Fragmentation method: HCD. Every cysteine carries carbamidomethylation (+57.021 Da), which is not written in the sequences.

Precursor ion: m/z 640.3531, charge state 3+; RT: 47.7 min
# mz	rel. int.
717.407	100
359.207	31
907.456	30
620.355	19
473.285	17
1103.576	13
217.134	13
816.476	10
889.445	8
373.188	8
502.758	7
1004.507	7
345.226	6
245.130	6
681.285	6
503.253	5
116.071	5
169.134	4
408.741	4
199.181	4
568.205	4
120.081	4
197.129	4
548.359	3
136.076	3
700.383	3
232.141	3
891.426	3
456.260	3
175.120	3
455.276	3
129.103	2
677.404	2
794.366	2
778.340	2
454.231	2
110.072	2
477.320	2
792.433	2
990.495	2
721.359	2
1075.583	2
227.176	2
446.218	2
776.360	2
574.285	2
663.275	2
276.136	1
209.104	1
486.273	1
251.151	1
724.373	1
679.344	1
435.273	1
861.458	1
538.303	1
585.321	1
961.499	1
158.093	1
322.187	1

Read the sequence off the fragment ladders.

Given a precursor m/z of 640.3531 and a charge of 3+, the neutral mass equals 1918.037 Da.

Reading from the C-terminal end, the y series starts at water plus a proton (19.018):
y1 175.120: +156.102 = R
y2 232.141: +57.021 = G
y3 345.226: +113.085 = L/I
y4 473.285: +128.059 = Q
y5 620.355: +147.070 = F
y6 717.407: +97.052 = P
y7 816.476: +99.069 = V
What remains between the final y ion and the whole peptide (MH+)? 1102.57 = an open gap

b series (read from the N-terminus; start 1.007, a proton):
b2 227.176: +226.169 = tentatively L/I + L/I
b4 477.320: +250.144 = a gap, perhaps H + L/I
b5 548.359: +71.039 = A
b6 677.404: +129.045 = E
b7 792.433: +115.029 = D
b8 907.456: +115.023 = D
b9 1004.507: +97.051 = P
b10 1103.576: +99.069 = V

So far the sequence reads [226.169 Da][250.144 Da]AEDDPVVPFQLGR, with masses in place of the unread parts. L is written for L/I.

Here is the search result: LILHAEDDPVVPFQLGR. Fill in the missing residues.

LI accounts for the 226.169 gap (calc. 226.168).
LH accounts for the 250.144 gap (calc. 250.143).
Calculated mass 1918.031 Da; observed 1918.037 Da.

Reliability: 0.99
What each peak is: 110.072 imm(H), 120.081 imm(F), 158.093 y1-NH3+, 169.134 PV-CO internal, 175.120 y1+, 197.129 PV internal, 199.181 a2+, 209.104 HA internal, 217.134 PF-CO internal, 227.176 b2+, 232.141 y2+, 245.130 PF internal, 251.151 LH internal, 276.136 FQ internal, 322.187 LHA internal, 345.226 y3+, 359.207 y6++, 373.188 PFQ internal, 408.741 y7++, 435.273 ILHA internal, 454.231 b8++, 455.276 y4-H2O+, 456.260 y4-NH3+, 473.285 y4+, 477.320 b4+, 486.273 PFQL internal, 502.758 b9++, 548.359 b5+, 620.355 y5+, 677.404 b6+, 700.383 y6-NH3+, 717.407 y6+, 792.433 b7+, 816.476 y7+, 889.445 b8-H2O+, 907.456 b8+, 1004.507 b9+, 1075.583 a10+, 1103.576 b10+